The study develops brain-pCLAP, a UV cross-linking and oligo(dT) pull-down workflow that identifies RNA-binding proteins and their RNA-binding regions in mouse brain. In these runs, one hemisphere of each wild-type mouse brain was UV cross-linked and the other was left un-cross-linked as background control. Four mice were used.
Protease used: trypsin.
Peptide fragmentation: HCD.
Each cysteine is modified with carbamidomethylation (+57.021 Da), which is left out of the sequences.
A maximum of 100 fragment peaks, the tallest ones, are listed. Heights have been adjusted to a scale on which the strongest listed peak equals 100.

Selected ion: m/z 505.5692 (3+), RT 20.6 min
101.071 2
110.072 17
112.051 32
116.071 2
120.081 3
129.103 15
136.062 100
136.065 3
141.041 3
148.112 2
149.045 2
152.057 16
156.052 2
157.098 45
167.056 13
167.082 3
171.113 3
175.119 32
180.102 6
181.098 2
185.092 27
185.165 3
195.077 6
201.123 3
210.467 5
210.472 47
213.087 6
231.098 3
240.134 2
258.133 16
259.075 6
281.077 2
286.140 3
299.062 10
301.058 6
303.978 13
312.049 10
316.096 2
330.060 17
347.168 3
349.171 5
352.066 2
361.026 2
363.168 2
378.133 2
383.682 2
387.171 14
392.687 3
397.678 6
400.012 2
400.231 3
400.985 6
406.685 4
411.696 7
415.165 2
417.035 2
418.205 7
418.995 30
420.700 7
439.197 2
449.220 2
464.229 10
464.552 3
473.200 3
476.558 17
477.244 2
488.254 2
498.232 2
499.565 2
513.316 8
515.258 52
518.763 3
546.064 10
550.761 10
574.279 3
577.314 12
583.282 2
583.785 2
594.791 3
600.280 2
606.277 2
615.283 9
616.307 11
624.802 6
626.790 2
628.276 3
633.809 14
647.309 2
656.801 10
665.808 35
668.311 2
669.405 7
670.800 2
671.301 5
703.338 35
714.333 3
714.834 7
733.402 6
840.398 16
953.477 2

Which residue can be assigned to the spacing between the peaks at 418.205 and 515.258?
For a gap of 97.053, the match is proline (P), with residue mass 97.053.

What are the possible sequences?
SPTEM[Oxidation]LHSTPAGDR (near certain)

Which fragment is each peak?
110.072  Imm-H
157.098  a2
167.082  b2-H2O
175.119  y1
185.092  b2
258.133  y5++
286.140  b3
347.168  y3
378.133  TEM[Oxidation] internal
397.678  b7-H2O++
406.685  b7++
411.696  y8-H2O++
418.205  y4
420.700  y8++
476.558  y13+++
477.244  y9++
498.232  y5-NH3
499.565  precursor-H2O+++
515.258  y5
518.763  y10-CH4SO++
550.761  y10++
583.282  y11-CH4SO++
583.785  y11-CH4SO++ isotope
606.277  y11-H2O++
615.283  y11++
616.307  y6
633.809  y12-CH4SO++
656.801  y12-H2O++
665.808  y12++
670.800  b13++
703.338  y7
714.333  y13++
840.398  y8
953.477  y9